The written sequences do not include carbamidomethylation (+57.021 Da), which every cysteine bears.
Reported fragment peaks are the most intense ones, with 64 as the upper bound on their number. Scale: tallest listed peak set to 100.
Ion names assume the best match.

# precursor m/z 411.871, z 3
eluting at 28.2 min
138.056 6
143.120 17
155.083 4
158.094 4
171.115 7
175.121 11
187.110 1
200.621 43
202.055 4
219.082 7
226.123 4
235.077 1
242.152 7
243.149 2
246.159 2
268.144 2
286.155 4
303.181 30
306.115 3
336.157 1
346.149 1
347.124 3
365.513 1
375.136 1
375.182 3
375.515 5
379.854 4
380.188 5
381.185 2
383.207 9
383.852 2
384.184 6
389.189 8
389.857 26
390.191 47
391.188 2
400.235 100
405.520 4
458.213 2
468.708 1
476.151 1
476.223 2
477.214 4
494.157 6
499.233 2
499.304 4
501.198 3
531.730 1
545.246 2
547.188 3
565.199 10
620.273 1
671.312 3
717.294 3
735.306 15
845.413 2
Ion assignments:
m/z 143.120: a2
m/z 155.083: internal PG
m/z 158.094: y1-NH3
m/z 171.115: b2
m/z 175.121: y1
m/z 200.621: y4++
m/z 219.082: internal AM[Oxidation]
m/z 226.123: internal PGA
m/z 235.077: internal M[Oxidation]S
m/z 242.152: b3
m/z 246.159: y2
m/z 286.155: y3-NH3
m/z 303.181: y3
m/z 306.115: internal AM[Oxidation]S
m/z 347.124: internal SSGD
m/z 383.207: y4-NH3
m/z 389.189: b4
m/z 400.235: y4
m/z 458.213: b5-H2O
m/z 476.223: b5
m/z 499.304: y5
m/z 545.246: b6-H2O
m/z 620.273: b7
m/z 671.312: b8-CH4SO
m/z 717.294: b8-H2O
m/z 735.306: b8
m/z 845.413: y9
Proposed sequence: AVAM[Oxidation]SSGDVPGAR (secure)
Modified residues: oxidation on M4
Formula: C49H84N16O19S
Calculated mass: 1232.5819 Da
Cleavages seen: 10 of 12
From protein: Autoimmune regulator (AIRE, O43918)
Organism: Homo sapiens

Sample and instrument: The material is from Homo sapiens. Digested with trypsin. Ion dissociation was performed by HCD.